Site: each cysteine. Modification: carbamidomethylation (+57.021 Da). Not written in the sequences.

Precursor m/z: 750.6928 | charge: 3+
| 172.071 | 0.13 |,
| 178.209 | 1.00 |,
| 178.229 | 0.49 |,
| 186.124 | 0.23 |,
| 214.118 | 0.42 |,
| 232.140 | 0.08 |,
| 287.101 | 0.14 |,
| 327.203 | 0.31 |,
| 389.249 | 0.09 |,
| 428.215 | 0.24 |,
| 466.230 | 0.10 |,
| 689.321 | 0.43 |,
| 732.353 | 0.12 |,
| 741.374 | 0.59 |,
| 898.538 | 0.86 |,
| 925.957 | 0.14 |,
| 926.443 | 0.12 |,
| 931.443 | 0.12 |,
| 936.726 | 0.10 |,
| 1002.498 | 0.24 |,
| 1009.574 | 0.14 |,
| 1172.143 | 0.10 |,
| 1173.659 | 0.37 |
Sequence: NGDLDEVKDYVAK(+114.04)GEDVNR
Match probability: 0.90
Other contenders: nothing close
Mods: a diglycine remnant of ubiquitin on K13
Elemental formula: C93H148N28O37
Error: +0.2 ppm
Explained intensity: 20%
Bonds covered: 6 of 18
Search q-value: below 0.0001
From protein: Myotrophin (MTPN, P58546)
Location: 12-30
Taxon: Homo sapiens
Neutral mass: 2249.057 Da
Stretches of unproven order: N1-G2, D5-V11, G14-R19
Ions assigned: 172.071 = b2, 287.101 = b3, 466.230 = y7^2, 689.321 = y6, 925.957 = y15^2, 931.443 = y7, 1002.498 = y8

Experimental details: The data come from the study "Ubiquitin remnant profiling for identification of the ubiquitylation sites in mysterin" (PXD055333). The sample material stems from Homo sapiens. Experimental condition: strain: HEK293T; material: cells; genotype: mysterin wild type overexpression; extract: K-ε-GG ubiquitin remnant peptide enrichment. Proteolytic enzyme: trypsin. These are HCD spectra acquired on Orbitrap Fusion Lumos.